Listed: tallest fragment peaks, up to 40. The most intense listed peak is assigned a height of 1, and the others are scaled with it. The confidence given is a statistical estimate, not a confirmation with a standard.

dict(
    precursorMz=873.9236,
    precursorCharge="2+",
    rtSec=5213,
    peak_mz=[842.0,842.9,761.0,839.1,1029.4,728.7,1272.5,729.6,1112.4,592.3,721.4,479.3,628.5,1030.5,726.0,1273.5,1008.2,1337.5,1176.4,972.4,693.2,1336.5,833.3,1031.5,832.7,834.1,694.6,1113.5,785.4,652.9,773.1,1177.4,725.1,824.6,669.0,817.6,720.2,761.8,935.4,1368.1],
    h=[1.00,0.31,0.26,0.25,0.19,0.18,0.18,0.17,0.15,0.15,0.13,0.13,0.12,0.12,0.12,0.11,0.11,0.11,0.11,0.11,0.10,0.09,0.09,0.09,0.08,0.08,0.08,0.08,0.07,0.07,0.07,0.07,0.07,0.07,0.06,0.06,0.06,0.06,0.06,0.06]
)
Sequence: ILALC[Carbamidomethyl]M[Oxidation]GNHELYMR[Label:13C(6)15N(4)] - near certain
Modifications: carbamidomethylation on C5, oxidation on M6 and a heavy SILAC label on R14; Molecular formula: C68[13C]6H121N17[15N]4O21S3; Monoisotopic mass: 1745.8291 Da; Precursor mass error: +2.0 ppm; Share of listed intensity explained: 27%; Precursor neutral mass: 1745.833 Da; Order not shown by the fragments: A3-L4, N8-H9, Y12-R14
Fragment ions:
479.3: y3 +YMR[Label:13C(6)15N(4)]
592.3: y4 +L
721.4: y5 +E
972.4: y7 +NH
1029.4: y8 +G
1176.4: y9 +M[Oxidation]
1336.5: y10 +C[Carbamidomethyl]
669.0: y10^2
761.0: y12^2 +AL
817.6: y13^2 +L
1030.5: y8 M+1
1177.4: y9 M+1

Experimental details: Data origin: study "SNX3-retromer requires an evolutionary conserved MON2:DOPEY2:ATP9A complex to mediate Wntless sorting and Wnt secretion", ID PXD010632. Source species: Homo sapiens. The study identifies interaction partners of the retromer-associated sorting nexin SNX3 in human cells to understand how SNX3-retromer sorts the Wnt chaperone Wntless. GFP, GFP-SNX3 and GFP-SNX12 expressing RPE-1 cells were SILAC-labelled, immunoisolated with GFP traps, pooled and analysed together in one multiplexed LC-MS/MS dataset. Conditions of this sample: strain: RPE-1; material: cell lysate; extract: GFP nanotrap immunoprecipitation; silac channels: GFP (light), GFP-SNX3 (medium), GFP-SNX12 (heavy). Peptides were generated by digestion with trypsin. Spectra were acquired by CID fragmentation; the instrument was LTQ Orbitrap Velos. MS2 resolution: low (0.5 m/z tolerance).